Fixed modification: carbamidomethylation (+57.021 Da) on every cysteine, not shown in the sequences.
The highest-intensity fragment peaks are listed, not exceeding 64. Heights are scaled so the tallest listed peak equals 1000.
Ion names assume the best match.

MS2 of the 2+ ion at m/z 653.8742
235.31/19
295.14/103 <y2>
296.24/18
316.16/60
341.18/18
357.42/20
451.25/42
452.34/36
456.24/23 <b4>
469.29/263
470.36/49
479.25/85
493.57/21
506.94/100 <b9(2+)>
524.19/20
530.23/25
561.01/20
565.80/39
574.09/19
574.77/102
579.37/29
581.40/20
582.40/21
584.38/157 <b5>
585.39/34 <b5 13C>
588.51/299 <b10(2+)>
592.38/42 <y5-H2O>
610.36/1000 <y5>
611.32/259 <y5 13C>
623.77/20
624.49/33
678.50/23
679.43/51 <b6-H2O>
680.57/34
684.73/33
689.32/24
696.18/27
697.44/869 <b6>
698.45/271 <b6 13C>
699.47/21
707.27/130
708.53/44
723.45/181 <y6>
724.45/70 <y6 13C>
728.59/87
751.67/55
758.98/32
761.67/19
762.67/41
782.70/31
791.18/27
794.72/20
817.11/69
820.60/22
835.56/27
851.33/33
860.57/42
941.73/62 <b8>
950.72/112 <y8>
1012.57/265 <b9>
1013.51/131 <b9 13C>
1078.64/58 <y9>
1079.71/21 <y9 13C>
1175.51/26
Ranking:
  DLKVQIPFAYL (99%)
Modified residues: none
Formula: C64H99N13O16
Calculated monoisotopic mass: 1305.7333 Da
Error: +0.4 ppm
Matched intensity: 69%
Backbone bonds with an ion: 8 of 10
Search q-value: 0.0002
Protein match: Vigilin 1 (vgl1, O59810)
Location: 370-380
Protein's organism: Schizosaccharomyces pombe
Measured neutral mass: 1305.734 Da

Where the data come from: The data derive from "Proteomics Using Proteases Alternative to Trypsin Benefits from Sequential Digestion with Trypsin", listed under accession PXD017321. The sample was obtained from Schizosaccharomyces pombe OY26. The sample: strain: oy26; material: whole cell lysate; extract: in-gel digest with AspN. Cleavage enzyme: Asp-N. Fragmentation: CID; instrument: LTQ Orbitrap Elite. Fragments were measured at unit resolution, so match them within 0.5 m/z.